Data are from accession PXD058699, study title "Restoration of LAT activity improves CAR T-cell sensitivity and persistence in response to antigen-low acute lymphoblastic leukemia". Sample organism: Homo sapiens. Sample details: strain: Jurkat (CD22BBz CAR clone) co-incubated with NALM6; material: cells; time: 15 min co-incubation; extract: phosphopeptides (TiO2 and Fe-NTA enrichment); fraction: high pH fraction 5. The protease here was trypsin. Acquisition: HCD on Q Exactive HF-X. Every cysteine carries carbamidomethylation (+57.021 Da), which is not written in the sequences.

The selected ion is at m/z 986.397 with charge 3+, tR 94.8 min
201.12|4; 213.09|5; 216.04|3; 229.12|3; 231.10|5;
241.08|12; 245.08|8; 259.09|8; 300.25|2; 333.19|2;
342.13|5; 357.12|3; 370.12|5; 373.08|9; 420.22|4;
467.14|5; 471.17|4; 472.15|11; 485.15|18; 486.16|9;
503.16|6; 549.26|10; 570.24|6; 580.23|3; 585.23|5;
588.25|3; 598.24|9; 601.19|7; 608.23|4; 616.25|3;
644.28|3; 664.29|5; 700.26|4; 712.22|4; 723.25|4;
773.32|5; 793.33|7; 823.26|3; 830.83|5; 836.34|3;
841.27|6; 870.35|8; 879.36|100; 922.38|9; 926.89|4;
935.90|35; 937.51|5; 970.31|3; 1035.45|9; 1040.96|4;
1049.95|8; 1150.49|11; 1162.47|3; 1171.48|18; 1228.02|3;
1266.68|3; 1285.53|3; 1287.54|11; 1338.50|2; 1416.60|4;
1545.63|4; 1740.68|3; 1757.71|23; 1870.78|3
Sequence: EEEDIY(ph)EVLPDEEHDLEEDESGTR
Confidence: very strong, 99%
Alternatives: n/a
Modifications: phosphorylation on Y6; Calculated monoisotopic mass: 2956.1659 Da; Explained intensity: 91%; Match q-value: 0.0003; From protein: Src kinase-associated phosphoprotein 1 (SKAP1, Q86WV1); Location: 266-289; Taxon: Homo sapiens; Order taken from the database: E7-V8, G22-R24
Ions assigned:
201.12|4 <internal DI-CO>; 213.09|5 <internal PD>; 216.04|3 <immonium Y(ph)>; 229.12|3 <internal DI>; 231.10|5 <a2+>;
241.08|12 <b2-H2O+>; 245.08|8 <internal ED>; 259.09|8 <b2+>; 300.25|2 <?>; 333.19|2 <y3+>;
342.13|5 <internal PDE>; 357.12|3 <internal IY(ph)>; 370.12|5 <b3-H2O+>; 373.08|9 <internal Y(ph)E>; 420.22|4 <y4+>;
467.14|5 <?>; 471.17|4 <internal PDEE>; 472.15|11 <internal DIY(ph)>; 485.15|18 <b4-H2O+>; 486.16|9 <internal IY(ph)E>;
503.16|6 <b4+>; 549.26|10 <y5+>; 570.24|6 <?>; 580.23|3 <?>; 585.23|5 <internal IY(ph)EV>;
588.25|3 <a5+>; 598.24|9 <b5-H2O+>; 601.19|7 <internal EDIY(ph)>; 608.23|4 <internal PDEEH>; 616.25|3 <b5+>;
644.28|3 <y11++>; 664.29|5 <y6+>; 700.26|4 <?>; 712.22|4 <?>; 723.25|4 <internal PDEEHD>;
773.32|5 <y13++>; 793.33|7 <y7+>; 823.26|3 <?>; 830.83|5 <y14++>; 836.34|3 <?>;
841.27|6 <b6-H2O+>; 870.35|8 <y15-H2O++>; 879.36|100 <y15++>; 922.38|9 <y8+>; 926.89|4 <y16-H2O++>;
935.90|35 <y16++>; 937.51|5 <?>; 970.31|3 <b7-H2O+>; 1035.45|9 <y9+>; 1040.96|4 <y18-H2O++>;
1049.95|8 <y18++>; 1150.49|11 <y10+>; 1162.47|3 <y19-H2O++>; 1171.48|18 <y19++>; 1228.02|3 <y20++>;
1266.68|3 <?>; 1285.53|3 <y21++>; 1287.54|11 <y11+>; 1338.50|2 <?>; 1416.60|4 <?>;
1545.63|4 <y13+>; 1740.68|3 <y15-NH3+>; 1757.71|23 <y15+>; 1870.78|3 <y16+>